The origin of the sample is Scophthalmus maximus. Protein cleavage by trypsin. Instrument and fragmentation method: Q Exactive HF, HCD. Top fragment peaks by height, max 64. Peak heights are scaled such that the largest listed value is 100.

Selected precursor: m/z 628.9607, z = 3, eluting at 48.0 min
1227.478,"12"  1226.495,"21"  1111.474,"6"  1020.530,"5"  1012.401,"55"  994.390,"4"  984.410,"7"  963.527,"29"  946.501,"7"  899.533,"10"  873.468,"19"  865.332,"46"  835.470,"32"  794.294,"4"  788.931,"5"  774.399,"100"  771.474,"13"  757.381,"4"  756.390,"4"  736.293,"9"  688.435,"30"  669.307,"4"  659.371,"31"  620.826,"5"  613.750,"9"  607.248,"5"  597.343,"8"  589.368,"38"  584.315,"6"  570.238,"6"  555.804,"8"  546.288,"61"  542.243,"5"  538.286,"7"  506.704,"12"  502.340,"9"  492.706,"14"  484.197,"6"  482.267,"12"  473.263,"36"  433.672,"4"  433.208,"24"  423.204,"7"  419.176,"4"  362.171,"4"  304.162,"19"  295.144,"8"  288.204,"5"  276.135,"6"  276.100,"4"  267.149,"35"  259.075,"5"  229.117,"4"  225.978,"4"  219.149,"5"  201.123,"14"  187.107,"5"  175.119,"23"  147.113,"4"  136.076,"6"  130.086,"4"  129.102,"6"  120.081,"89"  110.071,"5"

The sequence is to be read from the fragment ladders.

The precursor m/z of 628.9607 at charge 3+ translates to a neutral mass of 1883.860 Da.

y series, read from the C-terminus, beginning at water plus a proton (19.018):
y1 175.119: +156.101 = R
y2 304.162: +129.043 = E
y3 433.208: +129.046 = E
y4 546.288: +113.080 = L/I
y5 659.371: +113.083 = L/I
y6 774.399: +115.028 = D
y7 873.468: +99.069 = V
y8 1020.530: +147.062 = F
Gap between the last y ion and the whole peptide (MH+): 864.34 = a stretch that the mass alone does not identify

Reading from the N-terminal end, the b series starts at a proton (1.007):
b ion 607.248: +606.241 = a stretch that the mass alone does not identify
b ion 736.293: +129.045 = E
b ion 865.332: +129.039 = E
b ion 1012.401: +147.069 = F
b ion 1111.474: +99.073 = V
b ion 1226.495: +115.021 = D

Reading, N- to C-terminus: [606.241]EEFVDLLEER (unresolved stretches are given as masses). I and L are not distinguished.

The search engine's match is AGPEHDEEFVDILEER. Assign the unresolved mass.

606.241 = AGPEHD (calculated 606.240)
Whole peptide: calculated 1883.854 Da, measured 1883.860.

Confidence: 99%
Fragment matches: 110.071 is imm H | 120.081 is imm F | 175.119 is y1 | 201.123 is int. DI-CO | 229.117 is int. DI | 304.162 is y2 | 362.171 is int. FVD | 433.208 is y3 | 506.704 is b9++ | 546.288 is y4 | 607.248 is b6 | 613.750 is b11++ | 659.371 is y5 | 736.293 is b7 | 756.390 is y6-H2O | 774.399 is y6 | 865.332 is b8 | 873.468 is y7 | 984.410 is a9 | 994.390 is b9-H2O | 1012.401 is b9 | 1020.530 is y8 | 1111.474 is b10 | 1226.495 is b11
Probable second peptide in the scan: FFQM(ox)VSTIIR, 2+, precursor 629.34. Ions: 288.204 is y2 | 295.144 is b2 | 423.204 is b3 | 570.238 is b4 | 589.368 is y5 | 669.307 is b5 | 688.435 is y6 | 835.470 is y7 | 963.527 is y8